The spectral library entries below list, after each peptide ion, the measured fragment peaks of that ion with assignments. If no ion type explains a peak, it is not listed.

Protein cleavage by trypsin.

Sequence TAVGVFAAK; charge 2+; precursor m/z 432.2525
mz: 120.0806, int: 43.5 (Imm-F)
mz: 147.1125, int: 30.0 (y1)
mz: 173.0942, int: 56.2 (b2)
mz: 218.1473, int: 15.6 (y2)
mz: 244.1666, int: 2.2 (a3)
mz: 256.1663, int: 6.5 (int(VGV))
mz: 289.1871, int: 100.0 (y3)
mz: 304.1671, int: 13.7 (int(GVF))
mz: 318.1825, int: 2.4 (int(VFA))
mz: 375.2012, int: 15.6 (int(GVFA))
mz: 418.2450, int: 5.1 (y4-H2O)
mz: 436.2524, int: 17.3 (y4)
mz: 592.3458, int: 56.5 (y6)
mz: 691.4144, int: 46.1 (y7)
mz: 762.4519, int: 7.6 (y8)
Confidence: 0.99

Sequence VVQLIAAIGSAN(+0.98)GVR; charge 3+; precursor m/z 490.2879
mz: 175.1192, int: 11.1 (y1)
mz: 242.1496, int: 8.6 (int(AIG))
mz: 440.2888, int: 14.1 (b4)
mz: 446.2363, int: 40.6 (y4)
mz: 517.2739, int: 24.0 (y5)
mz: 604.3039, int: 20.3 (y6)
mz: 624.4056, int: 16.0 (b6)
mz: 643.3168, int: 6.5 (y7-H2O)
mz: 661.3261, int: 100.0 (y7)
mz: 695.4490, int: 12.1 (b7)
mz: 756.3947, int: 5.6 (y8-H2O)
mz: 774.4081, int: 13.4 (y8)
mz: 845.4498, int: 6.8 (y9)
mz: 916.4830, int: 10.1 (y10)
Confidence: 0.95

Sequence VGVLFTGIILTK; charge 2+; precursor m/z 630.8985
mz: 120.0811, int: 91.5 (Imm-F)
mz: 147.1126, int: 47.1 (y1)
mz: 248.1607, int: 16.5 (y2)
mz: 256.1658, int: 70.5 (b3)
mz: 284.1979, int: 9.9 (int(GII))
mz: 361.2448, int: 25.9 (y3)
mz: 474.3295, int: 23.3 (y4)
mz: 644.4288, int: 31.9 (y6)
mz: 745.4807, int: 61.0 (y7)
mz: 892.5499, int: 100.0 (y8)
mz: 1005.6337, int: 70.2 (y9)
Confidence: 0.99

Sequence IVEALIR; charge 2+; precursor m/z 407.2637
mz: 175.1188, int: 29.8 (y1)
mz: 271.1767, int: 7.6 (y2-NH3)
mz: 288.2032, int: 5.1 (y2)
mz: 300.1557, int: 21.4 (int(VEA))
mz: 314.1720, int: 4.1 (int(EAL))
mz: 342.2038, int: 3.9 (b3)
mz: 385.2424, int: 5.4 (a4)
mz: 401.2873, int: 3.2 (y3)
mz: 413.2417, int: 10.9 (b4)
mz: 472.3247, int: 20.9 (y4)
mz: 601.3668, int: 100.0 (y5)
mz: 700.4374, int: 48.4 (y6)
Confidence: 0.99